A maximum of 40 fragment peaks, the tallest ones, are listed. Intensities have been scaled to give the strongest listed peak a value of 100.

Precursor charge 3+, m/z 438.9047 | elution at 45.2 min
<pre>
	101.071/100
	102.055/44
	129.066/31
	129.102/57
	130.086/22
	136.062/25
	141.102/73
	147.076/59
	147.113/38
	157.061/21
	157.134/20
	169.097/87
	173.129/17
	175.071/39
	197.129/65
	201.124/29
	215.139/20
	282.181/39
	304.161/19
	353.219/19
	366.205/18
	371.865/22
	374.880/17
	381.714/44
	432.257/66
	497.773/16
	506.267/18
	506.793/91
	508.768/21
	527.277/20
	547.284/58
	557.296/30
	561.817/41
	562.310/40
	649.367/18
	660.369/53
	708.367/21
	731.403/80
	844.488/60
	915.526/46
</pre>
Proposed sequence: SSQPALALDERK [0.99]
Precursor error: -1.3 ppm
Share of listed intensity explained: 72%
Bond coverage: 9 of 11
Protein match: Microtubule-associated protein 1B (MAP1B, P46821)
Location: 1485-1496
Protein's organism: Homo sapiens
Cleavage: one end was not made by the enzyme
Stretches of unproven order: E10-R11
Labelled peaks:
101.07,imm Q
102.06,imm E
129.10,y(1)-H2O
130.09,y(1)-NH3
141.10,int PA-CO
147.08,a(2)
147.11,y(1)
157.06,b(2)-H2O
169.10,int PA
175.07,b(2)
282.18,int PAL
353.22,int PALA
366.21,y(6)(2+)
432.26,y(3)
506.79,y(9)(2+)
547.28,y(4)
561.82,y(10)-H2O(2+)
562.31,y(10)-NH3(2+)
660.37,y(5)
731.40,y(6)
844.49,y(7)
915.53,y(8)

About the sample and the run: Sampled organism(s): Homo sapiens. Conditions of this sample: material: brain; extract: sarkosyl-insoluble fraction; method: label-free LC-MS/MS, Q Exactive Plus. Peptides were produced with trypsin as the protease. Fragmentation mode: HCD.